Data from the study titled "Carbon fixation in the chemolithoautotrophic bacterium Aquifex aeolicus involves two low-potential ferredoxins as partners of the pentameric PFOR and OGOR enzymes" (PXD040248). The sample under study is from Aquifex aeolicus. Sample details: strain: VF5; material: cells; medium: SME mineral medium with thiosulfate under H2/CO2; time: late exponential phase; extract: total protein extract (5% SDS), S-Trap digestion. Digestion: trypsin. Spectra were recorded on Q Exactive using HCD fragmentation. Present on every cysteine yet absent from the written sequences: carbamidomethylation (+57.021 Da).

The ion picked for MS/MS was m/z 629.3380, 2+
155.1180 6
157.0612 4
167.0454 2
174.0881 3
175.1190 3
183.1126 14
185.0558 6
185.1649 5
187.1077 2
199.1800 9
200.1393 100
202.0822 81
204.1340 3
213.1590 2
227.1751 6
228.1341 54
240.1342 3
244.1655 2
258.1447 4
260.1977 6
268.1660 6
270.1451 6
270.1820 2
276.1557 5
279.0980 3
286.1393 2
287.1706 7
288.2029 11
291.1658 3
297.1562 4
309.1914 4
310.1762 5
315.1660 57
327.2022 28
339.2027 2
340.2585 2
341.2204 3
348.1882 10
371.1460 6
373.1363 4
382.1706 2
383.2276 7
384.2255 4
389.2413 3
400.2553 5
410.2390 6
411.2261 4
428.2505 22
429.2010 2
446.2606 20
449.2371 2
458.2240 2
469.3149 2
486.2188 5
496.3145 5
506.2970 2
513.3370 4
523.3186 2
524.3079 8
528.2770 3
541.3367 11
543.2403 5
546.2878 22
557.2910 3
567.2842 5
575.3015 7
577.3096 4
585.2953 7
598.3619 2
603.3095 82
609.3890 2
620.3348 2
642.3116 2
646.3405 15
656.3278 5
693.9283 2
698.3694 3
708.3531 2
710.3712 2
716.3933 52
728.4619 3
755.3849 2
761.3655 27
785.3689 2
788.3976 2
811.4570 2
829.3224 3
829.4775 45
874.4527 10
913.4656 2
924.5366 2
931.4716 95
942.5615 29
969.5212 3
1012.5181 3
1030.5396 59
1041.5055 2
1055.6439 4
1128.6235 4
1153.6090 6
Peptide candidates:
  NLVGIDAEGIEK, 0.99
Elemental formula: C54H92N14O20; Precursor mass error: +0.2 ppm; Share of listed intensity explained: 43%; Cleavages seen: 9 of 11; Protein: 1-deoxy-D-xylulose-5-phosphate synthase (dxs, O67036); Protein positions: 605-616; Protein's organism: Aquifex aeolicus; Precursor neutral mass: 1256.661 Da
Assignments: {"185.1649": "int. LV-CO", "200.1393": "a2", "213.1590": "int. LV", "228.1341": "b2", "258.1447": "y2-H2O", "270.1820": "int. LVG", "276.1557": "y2", "286.1393": "int. GID", "309.1914": "b3-H2O", "310.1762": "b3-NH3", "327.2022": "b3", "373.1363": "int. DAEG", "384.2255": "b4", "389.2413": "y3", "428.2505": "y4-H2O", "429.2010": "int. IDAE", "446.2606": "y4", "557.2910": "y5-H2O", "575.3015": "y5", "620.3348": "parent-H2O++", "646.3405": "y6", "761.3655": "y7", "874.4527": "y8", "913.4656": "y9-H2O", "931.4716": "y9", "1030.5396": "y10"}
Looks chimeric with: SNILLIGPTGSGK (2+), giving b2 202.0822, y2 204.1340, y3 291.1658, b3 315.1660, y4 348.1882, y5 449.2371, b5 541.3367, y6 546.2878, y7 603.3095, y8 716.3933, y9 829.4775, y10 942.5615, y11 1055.6439